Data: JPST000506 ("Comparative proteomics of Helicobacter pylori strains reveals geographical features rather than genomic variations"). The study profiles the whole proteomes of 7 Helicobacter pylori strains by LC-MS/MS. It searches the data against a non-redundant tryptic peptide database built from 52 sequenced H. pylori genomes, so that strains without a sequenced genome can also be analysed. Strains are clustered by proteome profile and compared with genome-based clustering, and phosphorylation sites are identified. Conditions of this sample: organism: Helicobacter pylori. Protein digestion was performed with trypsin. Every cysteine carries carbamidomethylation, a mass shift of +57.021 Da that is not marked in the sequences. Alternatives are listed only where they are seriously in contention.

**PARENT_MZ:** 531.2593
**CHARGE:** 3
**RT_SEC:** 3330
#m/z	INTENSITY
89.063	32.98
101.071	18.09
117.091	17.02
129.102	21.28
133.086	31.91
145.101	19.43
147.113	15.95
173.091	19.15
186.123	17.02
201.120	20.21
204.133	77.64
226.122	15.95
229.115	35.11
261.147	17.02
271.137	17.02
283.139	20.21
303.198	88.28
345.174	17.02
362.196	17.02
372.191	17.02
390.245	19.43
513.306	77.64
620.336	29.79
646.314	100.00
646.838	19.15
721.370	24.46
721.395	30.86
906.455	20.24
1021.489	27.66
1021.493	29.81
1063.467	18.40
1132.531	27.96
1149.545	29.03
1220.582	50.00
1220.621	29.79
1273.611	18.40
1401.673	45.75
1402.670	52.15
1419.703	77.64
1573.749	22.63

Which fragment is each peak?
147.113 is y1 +K; 390.245 is y3 +SR; 620.336 is y5 +TE; 721.395 is y6 +T; 906.455 is y8 +GQ; 1021.489 is y9 +D; 1149.545 is y10 +Q; 1220.582 is y11 +A; 646.314 is y12^2 +A; 1419.703 is y13 +Q; 173.091 is b2 +AT; 372.191 is b4 +QA; 129.102 is y1-H2O; 1132.531 is y10-NH3; 1273.611 is y12-H2O; 1401.673 is y13-H2O; 1402.670 is y13-NH3; 283.139 is b3-H2O; 271.137 is int(QAA); 101.071 is Q immonium

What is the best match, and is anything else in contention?
ATQAAQDGQTTESRK
Confidence in the match: confident, 99%

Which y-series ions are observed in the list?
y1, y3, y5, y6, y8, y9, y10, y11, y12 and y13.

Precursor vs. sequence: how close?
The theoretical m/z is 531.2605, which gives an error of -2.3 ppm.

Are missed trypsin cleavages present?
The number of missed sites is 1: after R14.

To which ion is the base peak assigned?
The peak at m/z 646.314 is the ion y12^2, which here means the last 12 residues (AAQDGQTTESRK), charge 2+.